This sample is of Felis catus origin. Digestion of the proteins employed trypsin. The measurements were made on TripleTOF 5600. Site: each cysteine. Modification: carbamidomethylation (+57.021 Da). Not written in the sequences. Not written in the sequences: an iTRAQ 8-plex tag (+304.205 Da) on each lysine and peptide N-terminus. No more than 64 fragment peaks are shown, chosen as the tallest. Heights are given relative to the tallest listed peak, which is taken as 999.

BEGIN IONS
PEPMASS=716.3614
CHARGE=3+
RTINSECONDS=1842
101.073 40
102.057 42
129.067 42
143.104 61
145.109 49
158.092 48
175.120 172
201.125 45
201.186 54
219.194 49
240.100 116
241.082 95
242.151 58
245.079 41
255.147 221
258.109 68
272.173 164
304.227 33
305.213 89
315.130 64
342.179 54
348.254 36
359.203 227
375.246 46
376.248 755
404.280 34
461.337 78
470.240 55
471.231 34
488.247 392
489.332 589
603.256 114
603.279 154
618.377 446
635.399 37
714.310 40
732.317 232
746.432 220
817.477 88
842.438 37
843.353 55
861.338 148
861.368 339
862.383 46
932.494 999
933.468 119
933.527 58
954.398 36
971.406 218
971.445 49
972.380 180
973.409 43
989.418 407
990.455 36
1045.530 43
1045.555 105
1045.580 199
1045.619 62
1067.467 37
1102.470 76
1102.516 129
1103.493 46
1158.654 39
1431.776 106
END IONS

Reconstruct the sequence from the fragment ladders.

Precursor m/z = 716.3614, charge = 3+, neutral mass = 2146.062 Da.

y series, read from the C-terminus, beginning at water plus a proton (19.018):
y1 175.120: +156.102 = R
y2 272.173: +97.053 = P
y3 359.203: +87.030 = S
y4 488.247: +129.044 = E
y5 603.279: +115.032 = D
y6 732.317: +129.038 = E
y7 861.368: +129.051 = E
y8 989.418: +128.050 = Q
y9 1102.516: +113.098 = L/I
Step from the last y ion to MH+: 1044.55 = a gap (residues unknown)

From a start of one proton (1.007), the b ions read from the N-terminal end:
b1 376.248: +375.241 = A with the terminal +304.21
b2 489.332: +113.084 = L/I
b3 618.377: +129.045 = E
b4 746.432: +128.055 = Q
b5 817.477: +71.045 = A
b6 932.494: +115.017 = D
b7 1045.580: +113.086 = L/I
b8 1158.654: +113.074 = L/I

AIEQADLLQEEDESPR, calculated mass 2146.070 Da, is the peptide that was matched. Note that the steps do not separate L from I.

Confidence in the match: 0.99
Fragment annotation: 102.057 (Imm-E); 158.092 (y1-17); 175.120 (y1); 240.100 (int. EQ-18); 242.151 (int. LQ); 245.079 (int. ED); 255.147 (y2-17); 258.109 (int. EQ); 272.173 (y2); 305.213 (tag ion); 315.130 (int. QAD); 342.179 (y3-17); 348.254 (a1); 359.203 (y3); 376.248 (b1); 461.337 (a2); 470.240 (y4-18); 488.247 (y4); 489.332 (b2); 603.279 (y5); 618.377 (b3); 714.310 (y6-18); 732.317 (y6); 746.432 (b4); 817.477 (b5); 843.353 (y7-18); 861.368 (y7); 932.494 (b6); 971.406 (y8-18); 972.380 (y8-17); 989.418 (y8); 1045.580 (b7); 1102.516 (y9); 1158.654 (b8)